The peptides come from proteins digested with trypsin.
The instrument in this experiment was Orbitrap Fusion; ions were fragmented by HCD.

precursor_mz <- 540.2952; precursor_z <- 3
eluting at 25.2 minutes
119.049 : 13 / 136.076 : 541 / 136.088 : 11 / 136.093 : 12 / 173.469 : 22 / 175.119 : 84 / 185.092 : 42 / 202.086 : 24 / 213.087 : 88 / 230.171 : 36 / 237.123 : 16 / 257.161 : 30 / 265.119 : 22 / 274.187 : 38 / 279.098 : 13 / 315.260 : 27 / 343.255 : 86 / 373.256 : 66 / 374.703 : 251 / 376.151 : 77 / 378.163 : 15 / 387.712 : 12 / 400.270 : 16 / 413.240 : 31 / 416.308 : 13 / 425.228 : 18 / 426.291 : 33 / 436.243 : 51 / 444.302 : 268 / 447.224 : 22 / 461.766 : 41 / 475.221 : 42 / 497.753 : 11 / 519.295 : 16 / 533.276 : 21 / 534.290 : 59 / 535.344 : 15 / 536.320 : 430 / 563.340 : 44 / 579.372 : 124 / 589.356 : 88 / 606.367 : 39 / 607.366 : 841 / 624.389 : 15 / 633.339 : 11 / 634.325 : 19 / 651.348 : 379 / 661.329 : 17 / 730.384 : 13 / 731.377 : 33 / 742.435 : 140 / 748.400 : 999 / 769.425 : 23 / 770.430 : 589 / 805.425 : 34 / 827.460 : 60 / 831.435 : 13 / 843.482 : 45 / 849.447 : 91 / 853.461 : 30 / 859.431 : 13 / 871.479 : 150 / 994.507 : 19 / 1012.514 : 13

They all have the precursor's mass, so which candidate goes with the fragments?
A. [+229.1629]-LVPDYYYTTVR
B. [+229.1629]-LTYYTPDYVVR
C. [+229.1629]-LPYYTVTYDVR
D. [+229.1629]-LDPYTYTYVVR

B
Ion matches (b and y): 3 for A, 15 for B, 3 for C and 5 for D.

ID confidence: almost certain, 99%
Annotated peaks: {"136.08": "imm Y", "175.12": "y1", "185.09": "internal-PD-CO", "213.09": "internal-PD", "230.17": "tag ion", "237.12": "internal-TY-CO", "257.16": "y2-NH3", "265.12": "internal-TY", "274.19": "y2", "279.10": "internal-DY", "315.26": "a1", "343.26": "b1", "373.26": "y3", "374.70": "y6^2+", "376.15": "internal-PDY", "416.31": "a2", "425.23": "y7^2+", "426.29": "b2-H2O", "444.30": "b2", "475.22": "internal-PDYV", "497.75": "y8-H2O^2+", "519.30": "y4-NH3", "534.29": "parent-H2O^3+", "536.32": "y4", "579.37": "a3", "589.36": "b3-H2O", "607.37": "b3", "633.34": "y5-H2O", "634.33": "y5-NH3", "651.35": "y5", "730.38": "y6-H2O", "731.38": "y6-NH3", "742.44": "a4", "748.40": "y6", "770.43": "b4", "831.44": "y7-H2O", "843.48": "a5", "849.45": "y7", "853.46": "b5-H2O", "871.48": "b5", "994.51": "y8-H2O", "1012.51": "y8"}